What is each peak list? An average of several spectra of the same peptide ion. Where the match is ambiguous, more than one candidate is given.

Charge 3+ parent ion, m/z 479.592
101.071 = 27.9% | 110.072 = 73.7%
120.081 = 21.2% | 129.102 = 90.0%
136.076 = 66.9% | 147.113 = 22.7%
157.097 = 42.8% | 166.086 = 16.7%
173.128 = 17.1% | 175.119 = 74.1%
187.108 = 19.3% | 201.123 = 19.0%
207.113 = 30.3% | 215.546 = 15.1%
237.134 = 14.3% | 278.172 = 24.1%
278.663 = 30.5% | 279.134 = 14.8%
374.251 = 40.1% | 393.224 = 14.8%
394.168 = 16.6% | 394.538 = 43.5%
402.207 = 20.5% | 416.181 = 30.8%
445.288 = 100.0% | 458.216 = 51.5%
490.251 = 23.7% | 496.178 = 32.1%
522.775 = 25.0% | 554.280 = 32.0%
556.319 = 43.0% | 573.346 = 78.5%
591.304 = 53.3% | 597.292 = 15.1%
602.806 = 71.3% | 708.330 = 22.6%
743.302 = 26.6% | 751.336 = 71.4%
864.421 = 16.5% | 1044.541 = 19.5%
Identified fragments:
175.12: y1 +R
374.25: y3 +AK
445.29: y4 +A
573.35: y5 +Q
1044.54: y10
522.78: y10++
591.30: y11++ +H
394.54: y11+++
157.10: b1 +[+43.0058]-L
393.22: b3 +VH
751.34: b7
864.42: b8 +L
556.32: y5-NH3
278.66: y5-NH3++
129.10: a1
237.13: internal-VH
101.07: immonium Q
110.07: immonium H
Best match: [+43.0058]-LVHGEDGLQAAKR
Match probability: 0.99
Chemical formula: C60H101N21O20
Matched intensity: 58%
Bonds covered: 8 of 12

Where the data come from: Species: Escherichia coli. Fragmentation was done with HCD.